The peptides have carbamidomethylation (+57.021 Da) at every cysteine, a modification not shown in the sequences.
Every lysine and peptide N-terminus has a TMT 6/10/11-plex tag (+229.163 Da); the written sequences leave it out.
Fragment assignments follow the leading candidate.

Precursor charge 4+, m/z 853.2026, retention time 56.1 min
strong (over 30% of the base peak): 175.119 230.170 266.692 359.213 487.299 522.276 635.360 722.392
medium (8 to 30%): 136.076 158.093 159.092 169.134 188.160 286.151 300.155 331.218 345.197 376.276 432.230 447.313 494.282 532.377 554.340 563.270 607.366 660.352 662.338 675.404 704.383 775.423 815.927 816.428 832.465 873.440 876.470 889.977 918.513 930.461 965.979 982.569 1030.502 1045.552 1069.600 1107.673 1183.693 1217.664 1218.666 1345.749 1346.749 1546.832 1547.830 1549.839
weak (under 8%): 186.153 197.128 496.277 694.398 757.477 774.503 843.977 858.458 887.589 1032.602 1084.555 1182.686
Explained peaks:
175.119  y1
532.377  y2
266.692  y2++
774.503  y4
887.589  y5
1107.673  y7
554.340  y7++
675.404  y9++
832.465  y13++
889.977  y14++
1045.552  y17++
345.197  b1
432.230  b2
563.270  b3
662.338  b4
775.423  b5
876.470  b6
660.352  b9++
815.927  b12++
873.440  b13++
930.461  b15++
965.979  b16++
1030.502  b17++
158.093  y1-NH3
757.477  y4-NH3
858.458  b6-H2O
169.134  internal-PV-CO
197.128  internal-PV
300.155  internal-IEG
136.076  imm Y
159.092  imm W
230.170  whole tag
816.428  b12++ M+1
Possible sequences: {"DSMVLTWTRPVDDGGAEIEGYILEKR as its M+1 isotope": 0.99}
PTMs: only the fixed ones
Chemical formula: C145[13C]8H244N36[15N]2O47S
Calculated mass: 3407.7801 Da
Matched intensity: 50%
Bonds covered: 17 of 25
Neutral mass: 3408.781 Da (M+1 peak)

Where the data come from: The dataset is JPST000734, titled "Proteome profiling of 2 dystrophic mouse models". Taxonomy: Mus musculus. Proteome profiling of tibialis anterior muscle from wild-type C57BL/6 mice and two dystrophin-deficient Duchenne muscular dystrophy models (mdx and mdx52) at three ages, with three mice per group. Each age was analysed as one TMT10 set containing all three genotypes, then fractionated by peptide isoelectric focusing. Sample details: strain: C57BL/6 background; material: tibialis anterior muscle; health: mixed: healthy and Duchenne muscular dystrophy models; time: 16 weeks of age; multiplexed genotypes: wild type, mdx, mdx52 (3 mice each); fraction: IEF fraction 32. Proteolytic enzyme: trypsin. MS instrument: Q Exactive | fragmentation: HCD.